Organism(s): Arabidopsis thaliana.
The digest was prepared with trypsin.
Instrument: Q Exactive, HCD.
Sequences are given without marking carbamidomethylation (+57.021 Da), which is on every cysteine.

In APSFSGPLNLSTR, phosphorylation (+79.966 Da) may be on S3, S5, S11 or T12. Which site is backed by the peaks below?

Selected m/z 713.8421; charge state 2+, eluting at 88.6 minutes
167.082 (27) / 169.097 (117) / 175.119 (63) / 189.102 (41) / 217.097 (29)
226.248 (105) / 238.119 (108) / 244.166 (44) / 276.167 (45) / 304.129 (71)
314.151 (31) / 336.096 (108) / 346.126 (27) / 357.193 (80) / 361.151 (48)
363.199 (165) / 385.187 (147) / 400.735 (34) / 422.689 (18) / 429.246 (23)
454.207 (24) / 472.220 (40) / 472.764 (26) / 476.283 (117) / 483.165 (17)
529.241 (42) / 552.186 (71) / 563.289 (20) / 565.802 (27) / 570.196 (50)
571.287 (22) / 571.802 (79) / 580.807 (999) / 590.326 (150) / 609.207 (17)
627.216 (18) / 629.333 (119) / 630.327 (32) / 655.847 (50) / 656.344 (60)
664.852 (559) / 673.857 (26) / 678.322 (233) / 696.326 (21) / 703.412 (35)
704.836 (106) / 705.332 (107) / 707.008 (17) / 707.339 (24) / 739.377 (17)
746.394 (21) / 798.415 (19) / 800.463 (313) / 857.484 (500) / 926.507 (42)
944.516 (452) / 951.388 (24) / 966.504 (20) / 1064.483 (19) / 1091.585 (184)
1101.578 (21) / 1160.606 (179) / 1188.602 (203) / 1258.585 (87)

APS(+79.97)FSGPLNLSTR, modified at S3. The ions b3 at 336.096, y9 at 944.516 and y10 at 1091.585 fit S3 and not S5. The observation of y7 at 800.463, y8 at 857.484 and y9 at 944.516 is consistent with S3 and inconsistent with S11. S3 accounts for y7 at 800.463, y8 at 857.484 and y9 at 944.516, which T12 cannot do.

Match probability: 99%
Explained peaks: [(175.119, "y1"), (276.167, "y2"), (363.199, "y3"), (476.283, "y4"), (590.326, "y5"), (703.412, "y6"), (800.463, "y7"), (400.735, "y7^2"), (857.484, "y8"), (429.246, "y8^2"), (944.516, "y9"), (472.764, "y9^2"), (1091.585, "y10"), (1258.585, "y11"), (678.322, "y12^2"), (169.097, "b2"), (336.096, "b3"), (483.165, "b4"), (570.196, "b5"), (627.216, "b6"), (1064.483, "b10"), (926.507, "y9-H2O"), (1160.606, "y11-H3PO4"), (580.807, "y11-H3PO4^2"), (629.333, "y12-H3PO4^2"), (238.119, "b3-H3PO4"), (385.187, "b4-H3PO4"), (472.220, "b5-H3PO4"), (552.186, "b5-H2O"), (529.241, "b6-H3PO4"), (609.207, "b6-H2O"), (739.377, "b8-H3PO4"), (966.504, "b10-H3PO4"), (664.852, "p-H3PO4^2"), (704.836, "p-H2O^2"), (705.332, "p-NH3^2")]